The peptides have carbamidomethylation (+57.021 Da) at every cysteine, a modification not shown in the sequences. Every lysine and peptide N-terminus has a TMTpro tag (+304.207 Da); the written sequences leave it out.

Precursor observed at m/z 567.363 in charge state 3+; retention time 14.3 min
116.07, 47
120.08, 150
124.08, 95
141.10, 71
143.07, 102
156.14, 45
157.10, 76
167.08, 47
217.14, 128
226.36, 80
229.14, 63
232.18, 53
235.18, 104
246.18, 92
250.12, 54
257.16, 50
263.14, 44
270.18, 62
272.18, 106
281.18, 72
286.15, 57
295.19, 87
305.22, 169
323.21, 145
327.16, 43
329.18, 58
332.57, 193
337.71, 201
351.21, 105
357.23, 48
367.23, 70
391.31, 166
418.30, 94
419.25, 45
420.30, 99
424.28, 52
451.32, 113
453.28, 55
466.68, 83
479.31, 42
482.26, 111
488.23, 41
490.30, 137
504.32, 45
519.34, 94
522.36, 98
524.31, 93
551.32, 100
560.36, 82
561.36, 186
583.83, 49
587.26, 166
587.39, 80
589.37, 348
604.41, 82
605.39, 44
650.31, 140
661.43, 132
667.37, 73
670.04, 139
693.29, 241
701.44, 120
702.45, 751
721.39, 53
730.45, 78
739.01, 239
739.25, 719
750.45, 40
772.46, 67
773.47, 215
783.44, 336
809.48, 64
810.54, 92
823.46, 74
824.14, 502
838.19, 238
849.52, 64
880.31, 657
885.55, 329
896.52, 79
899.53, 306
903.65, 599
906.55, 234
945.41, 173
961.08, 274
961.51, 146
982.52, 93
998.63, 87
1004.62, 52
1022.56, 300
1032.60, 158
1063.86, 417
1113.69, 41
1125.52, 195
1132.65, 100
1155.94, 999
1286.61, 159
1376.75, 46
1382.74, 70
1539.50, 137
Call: QGVLLLNAVLTVR
P(correct): 0.90
Modified residues: only the fixed ones
Theoretical neutral mass: 1699.0681 Da
Matched intensity: 14%
Bonds covered: 6 of 12
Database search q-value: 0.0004
Labelled peaks:
* 257.16 = y2-NH3
* 357.23 = y3-H2O
* 490.30 = b2
* 561.36 = parent-H2O^3
* 587.39 = y5
* 589.37 = b3
* 702.45 = b4
* 772.46 = y7
* 885.55 = y8
* 998.63 = y9
* 1113.69 = b8

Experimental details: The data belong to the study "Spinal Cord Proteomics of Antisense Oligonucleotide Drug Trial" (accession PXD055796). organism=Homo sapiens. Peptides were produced with trypsin as the protease. Fragmentation: HCD; instrument: Orbitrap Astral.